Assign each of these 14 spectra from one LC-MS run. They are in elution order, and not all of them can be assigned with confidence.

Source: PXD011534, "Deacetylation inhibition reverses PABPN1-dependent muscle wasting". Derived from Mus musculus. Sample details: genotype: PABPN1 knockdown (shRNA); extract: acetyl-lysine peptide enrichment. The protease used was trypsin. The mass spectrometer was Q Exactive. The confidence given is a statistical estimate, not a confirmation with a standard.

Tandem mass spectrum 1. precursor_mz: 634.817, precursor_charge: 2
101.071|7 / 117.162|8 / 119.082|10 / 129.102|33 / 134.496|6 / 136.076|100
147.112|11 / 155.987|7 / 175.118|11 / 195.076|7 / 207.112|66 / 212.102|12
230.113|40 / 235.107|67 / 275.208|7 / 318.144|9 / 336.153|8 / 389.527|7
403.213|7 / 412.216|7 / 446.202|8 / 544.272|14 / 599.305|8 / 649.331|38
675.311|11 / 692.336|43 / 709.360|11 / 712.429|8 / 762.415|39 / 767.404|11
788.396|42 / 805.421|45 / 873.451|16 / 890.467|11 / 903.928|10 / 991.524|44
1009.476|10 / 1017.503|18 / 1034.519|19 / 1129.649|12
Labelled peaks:
mz,ion
147.112,y1
692.336,y5
805.421,y6
403.213,y6 2+
1034.519,y8
235.107,b2
336.153,b3
129.102,y1-H2O
544.272,y4-NH3
675.311,y5-NH3
788.396,y6-NH3
1017.503,y8-NH3
318.144,b3-H2O
446.202,b4-H2O
207.112,a2
212.102,int. TQ-H2O
230.113,int. TQ
101.071,immonium Q
136.076,immonium Y
Peptide matches:
  YATQLMNEK[Carbamyl]K | moderate
Precursor neutral mass: 1267.619 Da

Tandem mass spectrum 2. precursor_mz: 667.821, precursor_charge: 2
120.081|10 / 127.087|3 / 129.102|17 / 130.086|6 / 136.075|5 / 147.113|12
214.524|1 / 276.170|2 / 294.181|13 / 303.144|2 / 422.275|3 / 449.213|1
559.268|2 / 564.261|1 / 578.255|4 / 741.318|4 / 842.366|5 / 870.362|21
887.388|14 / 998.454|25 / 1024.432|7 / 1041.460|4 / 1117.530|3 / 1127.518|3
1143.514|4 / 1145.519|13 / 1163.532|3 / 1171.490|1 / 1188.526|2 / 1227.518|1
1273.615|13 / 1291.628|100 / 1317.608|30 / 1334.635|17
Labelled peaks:
mz,ion
147.113,y1
294.181,y2
449.213,b3
578.255,b4
741.318,b5
870.362,b6
129.102,y1-H2O
130.086,y1-NH3
276.170,y2-H2O
303.144,b2-NH3
842.366,a6
120.081,immonium F
136.075,immonium Y
Peptide matches:
  YREEYEK[Acetyl]FK at M+1 | high
Bond coverage: 6 of 8
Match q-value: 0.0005
Taxon: Mus musculus
Precursor neutral mass: 1333.627 Da (M+1 peak)
Residues the ladder does not order: Y1-E3

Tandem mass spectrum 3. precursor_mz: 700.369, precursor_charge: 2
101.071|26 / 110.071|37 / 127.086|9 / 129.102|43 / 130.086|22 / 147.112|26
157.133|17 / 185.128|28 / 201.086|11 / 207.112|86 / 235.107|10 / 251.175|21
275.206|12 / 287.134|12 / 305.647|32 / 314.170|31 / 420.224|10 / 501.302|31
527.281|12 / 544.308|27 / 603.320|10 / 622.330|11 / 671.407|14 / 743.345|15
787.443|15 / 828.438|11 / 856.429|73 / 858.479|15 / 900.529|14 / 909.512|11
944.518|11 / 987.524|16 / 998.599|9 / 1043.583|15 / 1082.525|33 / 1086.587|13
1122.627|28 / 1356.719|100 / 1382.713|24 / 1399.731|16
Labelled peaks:
mz,ion
147.112,y1
275.206,y2
501.302,y4
671.407,y6
909.512,y8
1122.627,y11
129.102,y1-H2O
130.086,y1-NH3
110.071,immonium H
Peptide matches:
  [Acetyl]-SFGGVTHGLPEKK at M+1 | low
Precursor neutral mass: 1398.723 Da (M+1 peak)

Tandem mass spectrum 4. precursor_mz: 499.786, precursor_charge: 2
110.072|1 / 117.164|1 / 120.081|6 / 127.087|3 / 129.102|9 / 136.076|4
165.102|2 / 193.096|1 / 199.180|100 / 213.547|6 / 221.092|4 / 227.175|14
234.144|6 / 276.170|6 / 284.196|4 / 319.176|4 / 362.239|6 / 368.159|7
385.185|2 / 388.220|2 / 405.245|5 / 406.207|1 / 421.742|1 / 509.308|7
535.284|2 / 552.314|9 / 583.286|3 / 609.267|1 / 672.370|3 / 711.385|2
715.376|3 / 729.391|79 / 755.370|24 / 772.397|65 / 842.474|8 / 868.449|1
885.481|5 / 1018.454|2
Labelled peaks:
mz,ion
234.144,y2
405.245,y3
552.314,y4
715.376,y5
772.397,y6
885.481,y7
227.175,b2
284.196,b3
129.102,y1-H2O
388.220,y3-NH3
535.284,y4-NH3
755.370,y6-NH3
868.449,y7-NH3
199.180,a2
193.096,int. GY-CO
221.092,int. GY
319.176,int. FK[Carbamyl]
368.159,int. GYF
406.207,int. FK[Carbamyl]S
120.081,immonium F
136.076,immonium Y
Peptide matches:
  LIGYFK[Carbamyl]SK | high
Bond coverage: 6 of 7
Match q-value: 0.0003
Taxon: Mus musculus
Precursor neutral mass: 997.557 Da
Residues the ladder does not order: S7-K8

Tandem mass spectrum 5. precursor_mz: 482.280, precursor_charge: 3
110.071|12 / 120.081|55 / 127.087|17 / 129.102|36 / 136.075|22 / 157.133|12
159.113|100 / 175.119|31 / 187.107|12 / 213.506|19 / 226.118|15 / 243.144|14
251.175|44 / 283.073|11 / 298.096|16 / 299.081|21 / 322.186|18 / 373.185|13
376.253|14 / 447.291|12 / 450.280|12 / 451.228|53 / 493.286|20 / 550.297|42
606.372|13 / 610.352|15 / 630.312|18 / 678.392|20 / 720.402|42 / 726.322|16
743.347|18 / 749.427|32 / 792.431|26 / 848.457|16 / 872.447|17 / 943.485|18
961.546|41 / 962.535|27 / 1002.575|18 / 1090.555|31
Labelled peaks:
mz,ion
175.119,y1
322.186,y2
493.286,y3
606.372,y4
792.431,y6
1002.575,y8
120.081,immonium F
Peptide matches:
  VNKTPIADLK[Carbamyl]FR | high
Bond coverage: 6 of 11
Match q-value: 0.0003
Taxon: Mus musculus
Precursor neutral mass: 1443.818 Da
Residues the ladder does not order: V1-T4, P5-I6, A7-D8

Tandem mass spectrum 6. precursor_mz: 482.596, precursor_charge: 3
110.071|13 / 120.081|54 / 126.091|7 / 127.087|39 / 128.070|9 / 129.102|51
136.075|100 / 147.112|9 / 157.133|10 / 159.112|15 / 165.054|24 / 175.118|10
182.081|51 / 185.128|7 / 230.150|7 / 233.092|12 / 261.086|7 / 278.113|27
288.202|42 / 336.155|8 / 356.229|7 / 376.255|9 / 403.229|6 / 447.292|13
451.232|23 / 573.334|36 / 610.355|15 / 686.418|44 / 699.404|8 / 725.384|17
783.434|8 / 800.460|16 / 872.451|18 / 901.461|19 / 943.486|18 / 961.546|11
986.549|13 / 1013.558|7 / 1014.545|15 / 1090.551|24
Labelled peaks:
mz,ion
147.112,y1
376.255,y3
447.292,y4
610.355,y5
725.384,y6
872.451,y7
943.486,y8
1090.551,y9
185.128,b2
573.334,b5
129.102,y1-H2O
157.133,a2
336.155,int. YAT
120.081,immonium F
126.091,immonium K(ac)-NH3
136.075,immonium Y
Peptide matches:
  IAK[Acetyl]FAFDYATKK at M+1 | very high
Bond coverage: 9 of 11
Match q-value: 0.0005
Taxon: Mus musculus
Precursor neutral mass: 1444.766 Da (M+1 peak)
Residues the ladder does not order: I1-A2, T10-K11

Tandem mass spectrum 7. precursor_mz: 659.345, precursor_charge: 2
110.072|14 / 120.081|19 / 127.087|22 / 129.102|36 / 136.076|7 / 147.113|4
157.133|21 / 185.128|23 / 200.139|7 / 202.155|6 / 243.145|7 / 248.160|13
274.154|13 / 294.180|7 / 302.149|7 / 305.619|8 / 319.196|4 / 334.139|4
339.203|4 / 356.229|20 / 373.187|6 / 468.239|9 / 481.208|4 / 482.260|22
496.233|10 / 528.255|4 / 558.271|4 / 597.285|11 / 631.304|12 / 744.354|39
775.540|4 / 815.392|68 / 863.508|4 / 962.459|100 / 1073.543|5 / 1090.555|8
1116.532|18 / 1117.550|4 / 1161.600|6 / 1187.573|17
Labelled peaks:
mz,ion
147.113,y1
248.160,y2
319.196,y3
482.260,y4
597.285,y5
744.354,y6
815.392,y7
962.459,y8
185.128,b2
129.102,y1-H2O
558.271,y9-NH3 2+
157.133,a2
334.139,int. AFD
481.208,int. FAFD
120.081,immonium F
136.076,immonium Y
Peptide matches:
  IAK[Acetyl]FAFDYATK at M+1 | very high
Bond coverage: 9 of 10
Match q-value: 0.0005
Taxon: Mus musculus
Precursor neutral mass: 1316.675 Da (M+1 peak)
Residues the ladder does not order: I1-A2

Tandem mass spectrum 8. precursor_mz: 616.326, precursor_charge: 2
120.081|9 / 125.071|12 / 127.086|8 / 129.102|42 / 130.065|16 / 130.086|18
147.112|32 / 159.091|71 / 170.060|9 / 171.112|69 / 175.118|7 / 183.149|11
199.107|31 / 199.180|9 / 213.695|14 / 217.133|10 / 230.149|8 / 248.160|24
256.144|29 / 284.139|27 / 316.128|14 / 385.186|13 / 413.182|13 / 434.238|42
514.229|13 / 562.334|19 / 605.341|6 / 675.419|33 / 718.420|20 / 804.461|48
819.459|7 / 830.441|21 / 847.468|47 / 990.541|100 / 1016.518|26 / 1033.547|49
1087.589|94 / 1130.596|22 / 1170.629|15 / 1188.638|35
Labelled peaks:
mz,ion
147.112,y1
248.160,y2
434.238,y3
605.341,y4
718.420,y5
847.468,y6
1033.547,y7
1130.596,y8
199.107,b2
385.186,b3
514.229,b4
129.102,y1-H2O
130.086,y1-NH3
230.149,y2-H2O
830.441,y6-NH3
1016.518,y7-NH3
171.112,a2
256.144,int. PW-CO
284.139,int. PW
316.128,int. WE
413.182,int. PWE
159.091,immonium W
Peptide matches:
  TPWELK[Carbamyl]WTK | high
Bond coverage: 8 of 8
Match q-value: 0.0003
Precursor neutral mass: 1230.637 Da
Residues the ladder does not order: none

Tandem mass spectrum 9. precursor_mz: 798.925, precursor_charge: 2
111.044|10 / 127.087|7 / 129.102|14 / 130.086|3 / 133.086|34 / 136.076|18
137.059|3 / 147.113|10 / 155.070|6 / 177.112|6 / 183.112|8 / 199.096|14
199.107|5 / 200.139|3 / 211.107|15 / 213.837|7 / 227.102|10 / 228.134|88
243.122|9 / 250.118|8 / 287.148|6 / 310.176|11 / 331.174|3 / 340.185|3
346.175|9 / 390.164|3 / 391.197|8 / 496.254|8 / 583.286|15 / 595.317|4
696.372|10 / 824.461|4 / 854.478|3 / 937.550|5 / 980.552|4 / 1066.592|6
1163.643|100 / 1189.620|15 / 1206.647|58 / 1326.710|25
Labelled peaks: nothing assigned
Peptide matches: no confident match
Precursor neutral mass: 1595.835 Da

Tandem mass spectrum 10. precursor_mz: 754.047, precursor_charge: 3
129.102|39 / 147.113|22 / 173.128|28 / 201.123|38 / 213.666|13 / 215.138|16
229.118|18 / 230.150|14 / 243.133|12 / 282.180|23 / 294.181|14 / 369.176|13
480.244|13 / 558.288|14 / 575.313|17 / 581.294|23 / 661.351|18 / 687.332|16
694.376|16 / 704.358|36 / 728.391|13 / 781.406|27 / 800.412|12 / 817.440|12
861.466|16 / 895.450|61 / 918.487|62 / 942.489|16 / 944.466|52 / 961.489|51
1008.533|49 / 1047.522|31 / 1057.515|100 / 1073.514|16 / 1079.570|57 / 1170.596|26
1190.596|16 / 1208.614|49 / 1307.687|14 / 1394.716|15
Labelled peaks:
mz,ion
147.113,y1
575.313,y4
704.358,y5
817.440,y6
961.489,y8
230.150,b2
728.391,b6
942.489,b8
1057.515,b9
1170.596,b10
129.102,y1-H2O
558.288,y4-NH3
687.332,y5-NH3
800.412,y6-NH3
944.466,y8-NH3
1073.514,y9-NH3
Peptide matches:
  TKLEQQVDDLEGSLEQEK[Carbamyl]K | high
Bond coverage: 10 of 18
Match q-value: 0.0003
Precursor neutral mass: 2259.119 Da
Residues the ladder does not order: T1-K2, L3-Q6, V7-D8, G12-S13, Q16-K18

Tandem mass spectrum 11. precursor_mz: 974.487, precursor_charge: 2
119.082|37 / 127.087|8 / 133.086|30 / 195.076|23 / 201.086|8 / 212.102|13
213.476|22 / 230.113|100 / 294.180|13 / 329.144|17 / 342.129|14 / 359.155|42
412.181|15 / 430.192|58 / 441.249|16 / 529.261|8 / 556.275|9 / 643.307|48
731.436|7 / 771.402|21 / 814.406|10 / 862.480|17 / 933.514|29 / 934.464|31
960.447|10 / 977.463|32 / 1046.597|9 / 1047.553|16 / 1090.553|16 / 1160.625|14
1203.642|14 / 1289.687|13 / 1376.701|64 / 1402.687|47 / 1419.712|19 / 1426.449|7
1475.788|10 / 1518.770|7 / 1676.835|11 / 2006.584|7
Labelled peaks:
mz,ion
294.180,y2
441.249,y3
556.275,y4
643.307,y5
814.406,y6
977.463,y7
1090.553,y8
1203.642,y9
1419.712,y11
1518.770,y12
230.113,b2
359.155,b3
430.192,b4
529.261,b5
960.447,y7-NH3
1402.687,y11-NH3
212.102,b2-H2O
342.129,b3-NH3
412.181,b4-H2O
201.086,int. EA
329.144,int. QEA
Peptide matches:
  TQEAVSELIYK[Carbamyl]SDFFK | high
Bond coverage: 12 of 15
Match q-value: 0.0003
Taxon: Mus musculus
Precursor neutral mass: 1946.959 Da
Residues the ladder does not order: T1-Q2, S6-E7, F15-K16

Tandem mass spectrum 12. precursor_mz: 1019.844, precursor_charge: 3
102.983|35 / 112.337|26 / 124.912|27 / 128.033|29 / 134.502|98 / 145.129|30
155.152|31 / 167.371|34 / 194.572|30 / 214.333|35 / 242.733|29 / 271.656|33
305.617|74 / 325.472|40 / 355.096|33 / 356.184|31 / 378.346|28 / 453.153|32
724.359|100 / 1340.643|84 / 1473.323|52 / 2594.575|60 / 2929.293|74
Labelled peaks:
mz,ion
724.359,y6
1340.643,y11
Peptide matches:
  K[Acetyl]FIWTNHKFNVSATPEQYVPYSTTR at M+1 | low
  KFIWTNHK[Acetyl]FNVSATPEQYVPYSTTR at M+1 | very low
The doubt is over which residue is modified.
Precursor neutral mass: 3056.510 Da (M+1 peak)

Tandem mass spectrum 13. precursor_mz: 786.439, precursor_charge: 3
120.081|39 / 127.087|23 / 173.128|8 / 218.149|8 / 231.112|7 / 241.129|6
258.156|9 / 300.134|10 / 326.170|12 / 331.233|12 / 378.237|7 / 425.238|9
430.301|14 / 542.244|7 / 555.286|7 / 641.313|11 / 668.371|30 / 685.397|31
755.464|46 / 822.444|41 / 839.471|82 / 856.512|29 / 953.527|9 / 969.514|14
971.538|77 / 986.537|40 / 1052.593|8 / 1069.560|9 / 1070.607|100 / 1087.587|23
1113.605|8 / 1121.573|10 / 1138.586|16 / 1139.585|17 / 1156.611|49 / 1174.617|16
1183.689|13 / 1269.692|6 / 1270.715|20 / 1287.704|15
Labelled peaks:
mz,ion
218.149,y2
331.233,y3
430.301,y4
755.464,y7
378.237,y7 2+
856.512,y8
971.538,y9
1070.607,y10
1183.689,y11
1270.715,y12
258.156,b2
555.286,b5
668.371,b6
839.471,b7
986.537,b8
1087.587,b9
1174.617,b10
1287.704,b11
953.527,y9-H2O
1052.593,y10-H2O
241.129,b2-NH3
822.444,b7-NH3
969.514,b8-NH3
1156.611,b10-H2O
1269.692,b11-H2O
326.170,int. PEV
425.238,int. PEVV
120.081,immonium F
Peptide matches:
  TRPEALK[Carbamyl]FTSIVDTPEVVLAK | high
Bond coverage: 14 of 20
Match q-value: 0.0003
Taxon: Mus musculus
Precursor neutral mass: 2356.295 Da
Residues the ladder does not order: T1-R2, P3-A5, P15-V17, A20-K21

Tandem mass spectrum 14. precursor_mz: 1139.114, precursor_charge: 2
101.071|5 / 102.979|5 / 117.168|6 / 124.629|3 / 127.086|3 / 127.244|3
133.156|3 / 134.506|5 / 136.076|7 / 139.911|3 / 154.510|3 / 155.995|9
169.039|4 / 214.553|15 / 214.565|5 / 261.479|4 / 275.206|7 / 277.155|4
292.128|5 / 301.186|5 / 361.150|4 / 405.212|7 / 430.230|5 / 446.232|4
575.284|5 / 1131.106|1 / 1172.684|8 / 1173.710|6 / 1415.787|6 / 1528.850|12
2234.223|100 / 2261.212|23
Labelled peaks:
mz,ion
275.206,y2
277.155,b2
405.212,b3
575.284,b5-H2O
101.071,immonium Q
136.076,immonium Y
Peptide matches:
  LYQSTLLQDGLK[Acetyl]DLLEEKK at M+1 | very low
  LYQSTLLQ[Deamidated]DGLK[Acetyl]DLLEEKK | very low
  LYQSTLLQDGLKDLLEEKK[Acetyl] at M+1 | very low
Precursor neutral mass: 2276.213 Da (M+1 peak)